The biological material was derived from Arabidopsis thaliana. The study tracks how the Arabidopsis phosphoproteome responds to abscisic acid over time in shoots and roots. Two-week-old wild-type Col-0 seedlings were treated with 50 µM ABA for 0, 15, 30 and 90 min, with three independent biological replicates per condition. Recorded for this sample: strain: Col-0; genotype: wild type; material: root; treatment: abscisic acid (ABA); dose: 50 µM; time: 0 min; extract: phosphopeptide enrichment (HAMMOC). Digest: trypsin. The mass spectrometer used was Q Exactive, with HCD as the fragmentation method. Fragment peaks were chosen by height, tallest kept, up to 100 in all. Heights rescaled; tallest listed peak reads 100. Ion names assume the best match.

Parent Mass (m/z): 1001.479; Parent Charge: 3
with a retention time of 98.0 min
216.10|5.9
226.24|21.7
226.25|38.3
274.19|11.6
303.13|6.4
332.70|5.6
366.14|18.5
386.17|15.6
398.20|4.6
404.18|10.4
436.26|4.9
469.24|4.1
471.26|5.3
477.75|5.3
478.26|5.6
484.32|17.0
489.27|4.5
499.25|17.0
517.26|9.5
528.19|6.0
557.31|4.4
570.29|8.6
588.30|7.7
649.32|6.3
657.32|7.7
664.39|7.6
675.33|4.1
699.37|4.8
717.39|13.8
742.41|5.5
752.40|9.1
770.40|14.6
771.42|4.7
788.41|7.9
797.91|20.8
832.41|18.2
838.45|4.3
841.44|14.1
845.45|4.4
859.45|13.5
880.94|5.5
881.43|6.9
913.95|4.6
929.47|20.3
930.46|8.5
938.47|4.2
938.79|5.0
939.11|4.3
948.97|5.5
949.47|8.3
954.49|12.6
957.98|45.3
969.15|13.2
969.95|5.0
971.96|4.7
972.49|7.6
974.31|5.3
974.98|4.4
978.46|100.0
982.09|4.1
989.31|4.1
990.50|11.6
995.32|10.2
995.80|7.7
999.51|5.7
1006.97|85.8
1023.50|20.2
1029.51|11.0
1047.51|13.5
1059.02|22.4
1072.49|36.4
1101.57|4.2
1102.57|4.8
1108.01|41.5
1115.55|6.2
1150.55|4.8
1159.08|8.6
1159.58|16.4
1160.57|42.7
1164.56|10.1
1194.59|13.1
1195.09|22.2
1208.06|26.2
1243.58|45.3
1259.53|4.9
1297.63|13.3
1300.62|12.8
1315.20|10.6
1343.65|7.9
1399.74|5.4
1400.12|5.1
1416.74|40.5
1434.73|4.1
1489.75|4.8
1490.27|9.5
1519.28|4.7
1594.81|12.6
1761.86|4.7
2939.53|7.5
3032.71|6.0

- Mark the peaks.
  717.39 is y7+ | 845.45 is y8+ | 1160.57 is y11+ | 1297.63 is y12+ | 649.32 is y12++ | 1594.81 is y15+ | 797.91 is y15++ | 978.46 is y18++ | 1006.97 is y19++ | 1072.49 is y20++ | 1108.01 is y21++ | 1164.56 is y22++ | 1208.06 is y23++ | 1243.58 is y24++ | 1343.65 is y26++ | 938.79 is y27+++ | 404.18 is b4+ | 517.26 is b5+ | 588.30 is b6+ | 675.33 is b7+ | 788.41 is b8+ | 859.45 is b9+ | 990.50 is b10+ | 1047.51 is b11+ | 832.41 is y16-H3PO4++ | 880.94 is y17-H3PO4++ | 929.47 is y18-H3PO4++ | 969.95 is y18-NH3++ | 957.98 is y19-H3PO4++ | 1023.50 is y20-H3PO4++ | 1059.02 is y21-H3PO4++ | 1115.55 is y22-H3PO4++ | 1159.08 is y23-H3PO4++ | 1194.59 is y24-H3PO4++ | 386.17 is b4-H2O+ | 499.25 is b5-H2O+ | 570.29 is b6-H2O+ | 657.32 is b7-H2O+ | 770.40 is b8-H2O+ | 841.44 is b9-H2O+ | 972.49 is b10-H2O+ | 1029.51 is b11-H2O+ | 489.27 is a5+ | 995.80 is p-NH3+++ | 216.10 is SQ internal | 303.13 is SQS internal | 1159.58 is y23-H3PO4++ isotope | 1195.09 is y24-H3PO4++ isotope

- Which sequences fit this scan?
  TSQSIASLAMGPPS(+79.97)PSLHPSMQPSSSALR
Assignment confidence: high
Lower-ranked matches: none close